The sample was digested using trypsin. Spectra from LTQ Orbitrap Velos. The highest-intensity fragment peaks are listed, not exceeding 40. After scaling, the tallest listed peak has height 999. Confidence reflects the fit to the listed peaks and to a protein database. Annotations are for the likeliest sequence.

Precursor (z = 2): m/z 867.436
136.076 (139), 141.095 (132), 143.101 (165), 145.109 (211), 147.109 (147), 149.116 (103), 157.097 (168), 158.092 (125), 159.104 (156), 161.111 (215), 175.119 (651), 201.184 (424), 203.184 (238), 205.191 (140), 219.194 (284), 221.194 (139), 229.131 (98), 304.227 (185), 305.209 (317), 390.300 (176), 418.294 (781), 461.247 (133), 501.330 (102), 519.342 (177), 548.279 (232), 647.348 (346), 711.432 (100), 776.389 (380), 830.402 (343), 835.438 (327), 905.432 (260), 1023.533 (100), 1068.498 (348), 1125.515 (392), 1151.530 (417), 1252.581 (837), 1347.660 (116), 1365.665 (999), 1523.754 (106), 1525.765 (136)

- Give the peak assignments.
  y_1 +R at 175.119 | y_4 +SQA at 461.247 | y_5 +S at 548.279 | y_6 +V at 647.348 | y_7 +E at 776.389 | y_8 +E at 905.432 | y_9 +Y at 1068.498 | b_1 +[+304.2054]-L at 418.294 | b_2 +T at 519.342 | y_1-NH3 at 158.092 | y_2-NH3 at 229.131 | y_10-CH4SO at 1151.530 | y_11-CH4SO at 1252.581 | b_2-H2O at 501.330 | b_6-CH4SO at 1023.533 | a_1 at 390.300 | precursor-CH4SO++ at 835.438 | immonium Y at 136.076

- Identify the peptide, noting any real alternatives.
  [+304.2054]-LTM[+15.9949]YEEVSSQAR (prob. 99%)

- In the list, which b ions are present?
  b1 and b2.

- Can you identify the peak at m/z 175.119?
  m/z 175.119, ion y_1, the last residue (R), charge 1+.